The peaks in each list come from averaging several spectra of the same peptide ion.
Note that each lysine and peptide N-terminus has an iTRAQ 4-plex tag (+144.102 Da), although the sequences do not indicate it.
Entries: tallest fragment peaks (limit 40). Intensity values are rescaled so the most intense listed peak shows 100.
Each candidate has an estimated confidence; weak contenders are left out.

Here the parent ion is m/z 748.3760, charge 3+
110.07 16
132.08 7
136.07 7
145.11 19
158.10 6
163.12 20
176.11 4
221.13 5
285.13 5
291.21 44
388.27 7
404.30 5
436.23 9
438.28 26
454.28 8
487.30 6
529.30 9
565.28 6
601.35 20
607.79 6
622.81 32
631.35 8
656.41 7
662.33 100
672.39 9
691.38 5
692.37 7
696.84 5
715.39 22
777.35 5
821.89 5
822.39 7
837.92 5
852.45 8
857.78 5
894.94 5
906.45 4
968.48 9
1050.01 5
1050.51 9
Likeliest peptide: YFSGEKEDFHNYFK [99%]
Formula: C98[13C]9H147N22[15N]3O28 | Calculated mass: 2242.1060 Da | Bonds covered: 8 of 13 | Residues the ladder does not order: S3-D8
Peak assignments: 291.21 (y1+), 438.28 (y2+), 601.35 (y3+), 715.39 (y4+), 852.45 (y5+), 894.94 (y12++), 968.48 (y13++), 622.81 (b8++), 821.89 (b11++), 285.13 (internal FH), 110.07 (immonium H), 136.07 (immonium Y), 145.11 (intact tag), 822.39 (b11++ isotope)

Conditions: Source organism: Plasmodium falciparum. The peptide ions were fragmented by HCD.